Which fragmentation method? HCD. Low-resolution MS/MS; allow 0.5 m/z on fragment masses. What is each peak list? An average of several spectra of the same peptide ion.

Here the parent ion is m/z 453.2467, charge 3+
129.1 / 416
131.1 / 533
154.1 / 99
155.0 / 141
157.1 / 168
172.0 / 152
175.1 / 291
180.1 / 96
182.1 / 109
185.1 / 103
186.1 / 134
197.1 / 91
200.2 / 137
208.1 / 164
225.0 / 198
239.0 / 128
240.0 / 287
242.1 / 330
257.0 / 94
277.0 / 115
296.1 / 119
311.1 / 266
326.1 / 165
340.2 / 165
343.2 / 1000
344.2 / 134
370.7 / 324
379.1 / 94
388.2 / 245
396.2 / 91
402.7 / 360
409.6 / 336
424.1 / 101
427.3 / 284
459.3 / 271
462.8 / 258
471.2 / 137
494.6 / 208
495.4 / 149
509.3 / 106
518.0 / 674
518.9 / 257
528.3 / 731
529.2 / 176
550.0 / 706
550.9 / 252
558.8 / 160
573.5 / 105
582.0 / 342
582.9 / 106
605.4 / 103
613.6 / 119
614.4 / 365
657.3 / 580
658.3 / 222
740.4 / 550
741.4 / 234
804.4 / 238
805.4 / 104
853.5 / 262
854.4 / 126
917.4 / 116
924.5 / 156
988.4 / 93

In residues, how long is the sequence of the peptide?
12 residues.

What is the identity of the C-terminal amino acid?
The residue is arginine (R).

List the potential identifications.
1. IQQALM[Oxidation]EGKPAR (near certain)

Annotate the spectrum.
y1-H2O+ 157.1; y1+ 175.1; b2+ 242.1; y3-NH3+ 326.1; y3+ 343.2; y7++ 402.7; y8++ 459.3; y4+ 471.2; y5+ 528.3; y5+ iso1 529.2; y10++ 558.8; y6+ 657.3; y6+ iso1 658.3; y7+ 804.4; y7+ iso1 805.4; y8+ 917.4; y9+ 988.4

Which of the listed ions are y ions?
y1, y3, y4, y5, y6, y7, y8, y9 and y10.

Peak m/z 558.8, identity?
m/z 558.8 = y10++; the last 10 residues (QALMEGKPAR), charge 2+.

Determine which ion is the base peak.
For m/z 343.2, the assignment is y3+: the last 3 residues (PAR), charge 1+.

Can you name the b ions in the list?
b2.